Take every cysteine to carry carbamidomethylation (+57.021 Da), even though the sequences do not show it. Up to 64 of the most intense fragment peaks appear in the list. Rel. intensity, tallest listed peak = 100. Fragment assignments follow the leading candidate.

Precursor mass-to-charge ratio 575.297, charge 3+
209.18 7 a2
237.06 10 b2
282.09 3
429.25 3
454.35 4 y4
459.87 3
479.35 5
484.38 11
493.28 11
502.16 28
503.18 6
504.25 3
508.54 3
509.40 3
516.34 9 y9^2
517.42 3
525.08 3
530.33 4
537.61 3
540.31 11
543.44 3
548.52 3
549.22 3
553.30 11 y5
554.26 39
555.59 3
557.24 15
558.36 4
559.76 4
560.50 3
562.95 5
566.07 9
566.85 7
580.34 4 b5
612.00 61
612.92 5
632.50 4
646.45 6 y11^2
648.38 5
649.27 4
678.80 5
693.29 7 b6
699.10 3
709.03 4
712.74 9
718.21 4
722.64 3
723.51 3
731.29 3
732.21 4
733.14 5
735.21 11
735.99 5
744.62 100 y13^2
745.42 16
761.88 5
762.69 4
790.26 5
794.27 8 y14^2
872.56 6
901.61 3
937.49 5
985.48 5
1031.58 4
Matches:
  HVPVFISEDM(+15.99)VGHKL - near certain
Modifications: oxidation on M10
Theoretical neutral mass: 1722.8763 Da
Backbone bonds with an ion: 7 of 14
Observed mass: 1722.869 Da

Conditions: Sample origin: Bacillus subtilis subsp. subtilis str. 168. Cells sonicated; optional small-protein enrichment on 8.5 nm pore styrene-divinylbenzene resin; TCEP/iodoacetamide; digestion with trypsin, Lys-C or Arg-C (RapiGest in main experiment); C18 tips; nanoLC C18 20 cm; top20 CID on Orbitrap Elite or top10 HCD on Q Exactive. Experimental condition: strain: 168 trp+; material: cells (intracellular proteins); extract: Lys-C digest; method: LTQ Orbitrap Elite, CID. The peptides come from proteins digested with trypsin. Fragmentation = CID. Fragment masses are of low resolution, good to about 0.5 m/z.